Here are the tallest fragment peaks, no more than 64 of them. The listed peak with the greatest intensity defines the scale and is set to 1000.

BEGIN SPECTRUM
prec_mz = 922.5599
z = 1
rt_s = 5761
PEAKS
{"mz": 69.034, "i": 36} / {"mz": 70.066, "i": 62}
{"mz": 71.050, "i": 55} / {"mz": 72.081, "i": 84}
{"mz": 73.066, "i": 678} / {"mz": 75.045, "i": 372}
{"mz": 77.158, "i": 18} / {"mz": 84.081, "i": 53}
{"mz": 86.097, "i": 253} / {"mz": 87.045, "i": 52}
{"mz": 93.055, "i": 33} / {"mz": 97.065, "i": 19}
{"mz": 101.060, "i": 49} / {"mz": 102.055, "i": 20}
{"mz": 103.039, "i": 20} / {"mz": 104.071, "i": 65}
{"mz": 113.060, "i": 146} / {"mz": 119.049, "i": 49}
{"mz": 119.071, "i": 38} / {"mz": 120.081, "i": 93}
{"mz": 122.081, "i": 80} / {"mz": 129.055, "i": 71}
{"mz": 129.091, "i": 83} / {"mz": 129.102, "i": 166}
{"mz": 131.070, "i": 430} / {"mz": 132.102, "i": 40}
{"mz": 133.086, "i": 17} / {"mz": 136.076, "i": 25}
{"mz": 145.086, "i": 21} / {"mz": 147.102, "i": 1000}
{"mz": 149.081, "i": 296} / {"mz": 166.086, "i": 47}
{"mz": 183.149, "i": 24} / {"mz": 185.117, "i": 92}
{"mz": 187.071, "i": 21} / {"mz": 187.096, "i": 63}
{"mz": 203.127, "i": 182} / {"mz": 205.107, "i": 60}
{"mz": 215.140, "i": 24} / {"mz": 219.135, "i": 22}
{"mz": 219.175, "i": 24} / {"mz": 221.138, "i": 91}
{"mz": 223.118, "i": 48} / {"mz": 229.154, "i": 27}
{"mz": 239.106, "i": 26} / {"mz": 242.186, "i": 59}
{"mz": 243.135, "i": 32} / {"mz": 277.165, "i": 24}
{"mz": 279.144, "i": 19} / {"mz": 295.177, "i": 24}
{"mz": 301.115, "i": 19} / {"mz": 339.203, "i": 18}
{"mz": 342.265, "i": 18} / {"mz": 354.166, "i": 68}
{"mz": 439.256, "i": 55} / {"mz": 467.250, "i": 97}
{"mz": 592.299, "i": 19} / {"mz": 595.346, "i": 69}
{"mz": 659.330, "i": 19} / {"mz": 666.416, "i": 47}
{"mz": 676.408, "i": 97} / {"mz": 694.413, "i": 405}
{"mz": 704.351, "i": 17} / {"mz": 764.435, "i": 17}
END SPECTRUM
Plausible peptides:
* GRRPAGVPL | fair
Fragment ions: b7 (694.413), immonium L/I (86.097), b7-H2O (676.408), immonium V (72.081), b6 (595.346), immonium P (70.066), a7 (666.416), y1 (132.102), y2 (229.154)

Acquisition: The sample material stems from Homo sapiens. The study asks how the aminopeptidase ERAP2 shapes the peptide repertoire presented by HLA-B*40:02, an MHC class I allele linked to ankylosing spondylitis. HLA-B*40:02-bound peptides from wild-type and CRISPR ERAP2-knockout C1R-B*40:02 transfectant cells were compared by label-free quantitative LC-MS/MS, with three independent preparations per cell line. Experimental condition: strain: HMy2.C1R transfected with HLA-B*40:02; material: B lymphoblastoid cells; extract: HLA class I-bound peptides (W6/32 immunoaffinity, acid elution). Sample preparation did not include digestion with a protease. MS instrument: Q Exactive | fragmentation: HCD.